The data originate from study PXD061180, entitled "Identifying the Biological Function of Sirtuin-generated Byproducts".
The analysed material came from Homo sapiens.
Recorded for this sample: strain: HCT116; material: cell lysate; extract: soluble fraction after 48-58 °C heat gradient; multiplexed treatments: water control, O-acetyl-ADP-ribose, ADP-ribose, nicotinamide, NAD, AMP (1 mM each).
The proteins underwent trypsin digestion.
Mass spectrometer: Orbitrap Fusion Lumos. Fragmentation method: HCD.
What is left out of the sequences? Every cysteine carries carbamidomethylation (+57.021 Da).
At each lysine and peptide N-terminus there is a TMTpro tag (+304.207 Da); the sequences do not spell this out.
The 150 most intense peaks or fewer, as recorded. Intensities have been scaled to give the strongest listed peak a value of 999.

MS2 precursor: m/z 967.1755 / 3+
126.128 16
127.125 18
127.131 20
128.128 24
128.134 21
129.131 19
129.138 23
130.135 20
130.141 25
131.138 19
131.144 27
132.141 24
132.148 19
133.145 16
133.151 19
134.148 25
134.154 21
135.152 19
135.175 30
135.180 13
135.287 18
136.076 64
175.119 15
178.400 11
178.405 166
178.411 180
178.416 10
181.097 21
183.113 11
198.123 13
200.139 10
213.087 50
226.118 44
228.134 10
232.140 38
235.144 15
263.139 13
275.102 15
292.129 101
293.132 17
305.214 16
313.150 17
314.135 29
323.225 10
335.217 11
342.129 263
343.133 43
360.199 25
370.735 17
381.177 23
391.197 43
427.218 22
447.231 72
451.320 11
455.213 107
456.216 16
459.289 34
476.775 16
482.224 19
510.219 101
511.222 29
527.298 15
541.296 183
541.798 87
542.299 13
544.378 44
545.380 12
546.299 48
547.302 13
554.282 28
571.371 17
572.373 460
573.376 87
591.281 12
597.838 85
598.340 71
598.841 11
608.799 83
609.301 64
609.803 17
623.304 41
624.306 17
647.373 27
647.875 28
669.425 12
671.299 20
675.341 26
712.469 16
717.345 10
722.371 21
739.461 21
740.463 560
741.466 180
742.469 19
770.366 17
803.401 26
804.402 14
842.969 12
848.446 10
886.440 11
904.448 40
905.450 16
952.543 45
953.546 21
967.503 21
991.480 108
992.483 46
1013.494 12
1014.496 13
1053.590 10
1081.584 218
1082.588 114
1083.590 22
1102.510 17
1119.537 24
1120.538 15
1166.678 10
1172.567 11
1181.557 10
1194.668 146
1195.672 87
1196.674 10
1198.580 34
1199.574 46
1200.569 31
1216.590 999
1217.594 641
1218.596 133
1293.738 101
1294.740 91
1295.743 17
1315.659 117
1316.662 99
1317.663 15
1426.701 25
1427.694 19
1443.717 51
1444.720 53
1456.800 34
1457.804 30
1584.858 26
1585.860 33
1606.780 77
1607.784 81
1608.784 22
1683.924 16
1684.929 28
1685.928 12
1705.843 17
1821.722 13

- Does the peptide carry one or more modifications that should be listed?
  Nope.

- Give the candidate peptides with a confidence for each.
  PGLPAPDELVYQVPQSTQEVSGAGR
How sure: 0.99

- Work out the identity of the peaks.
  1216.59 [y12]; 1217.59 [y12 isotope]; 740.46 [b5]; 572.37 [b3]; 342.13 [int(PDE)]; 1081.58 [b8]; 741.47 [b5 isotope]; 1194.67 [b9]; 1218.60 [y12 2nd isotope]; 1315.66 [y13]; 1082.59 [b8 isotope]; 991.48 [y10]; 455.21 [int(PDEL)]; 1293.74 [b10]; 292.13 [int(YQ)]; 510.22 [int(PAPDE)]; 1316.66 [y13 isotope]; 1294.74 [b10 isotope]; 1195.67 [b9 isotope]; 573.38 [b3 isotope]; 608.80 [y12²⁺]; 1607.78 [y15 isotope]; 1606.78 [y15]; 447.23 [y5]; 609.30 [y12²⁺ isotope]; 136.08 [imm(Y)]; 1444.72 [y14 isotope]; 1443.72 [y14]; 213.09 [int(PD)]; 546.30 [y6]; 1199.57 [y12-NH3]; 992.48 [y10 isotope]; 952.54 [b7]; 544.38 [a3]; 226.12 [int(PQ)]; 343.13 [int(PDE) isotope]; 391.20 [int(VYQ)]; 623.30 [int(PAPDEL)]; 904.45 [y9]; 232.14 [y2]; 1456.80 [b11]; 459.29 [b2]; 1198.58 [y12-H2O]; 1585.86 [b12 isotope]; 1200.57 [y12-NH3 isotope]; 1457.80 [b11 isotope]; 511.22 [int(PAPDE) isotope]; 554.28 [int(PDELV)]; 1684.93 [b13 isotope]; 131.14 [tag reporter]; 1584.86 [b12]; 675.34 [y7]; 803.40 [y8]; 360.20 [y4]; 1426.70 [y14-NH3]; 134.15 [tag reporter]; 130.14 [tag reporter]; 128.13 [tag reporter]; 1119.54 [y11]; 132.14 [tag reporter]; 381.18 [int(PAPD)]; 129.14 [tag reporter]; 1608.78 [y15 2nd isotope]; 1083.59 [b8 2nd isotope]; 134.15 [tag reporter]; 128.13 [tag reporter]; 953.55 [b7 isotope]; 127.13 [tag reporter]; 671.30 [int(PQSTQE)]; 130.14 [tag reporter]; 131.14 [tag reporter]; 135.15 [tag reporter]; 129.13 [tag reporter]; 742.47 [b5 2nd isotope]; 1427.69 [y14-NH3 isotope]; 132.15 [tag reporter]; 133.15 [tag reporter]; 127.13 [tag reporter]; 1295.74 [b10 2nd isotope]; 293.13 [int(YQ) isotope]; 1102.51 [y11-NH3]; 1705.84 [y16]; 624.31 [int(PAPDEL) isotope]; 313.15 [int(PQS)]; 609.80 [y12²⁺ 2nd isotope]; 1683.92 [b13]; 126.13 [tag reporter]; 712.47 [a5]; 905.45 [y9 isotope]; 133.15 [tag reporter]; 456.22 [int(PDEL) isotope]; 305.21 [intact tag]; 1317.66 [y13 2nd isotope]; 1120.54 [y11 isotope]; 175.12 [y1]; 235.14 [int(VY-CO)]; 804.40 [y8 isotope]; 198.12 [int(PQ-CO)]; 547.30 [y6 isotope]; 263.14 [int(VY)]; 669.43 [b4]; 545.38 [a3 isotope]; 1685.93 [b13 2nd isotope]; 886.44 [y9-H2O]; 1166.68 [a9]; 228.13 [int(QV)]; 717.35 [int(PDELVY)]; 200.14 [int(QV-CO)]; 1196.67 [b9 2nd isotope]; 1053.59 [a8]

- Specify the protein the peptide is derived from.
  Discoidin, CUB and LCCL domain-containing protein 2 (DCBLD2, Q96PD2), residues 740 to 764.

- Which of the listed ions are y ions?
  y1, y2, y4, y5, y6, y7, y8, y9, y10, y11, y12, y13, y14, y15 and y16.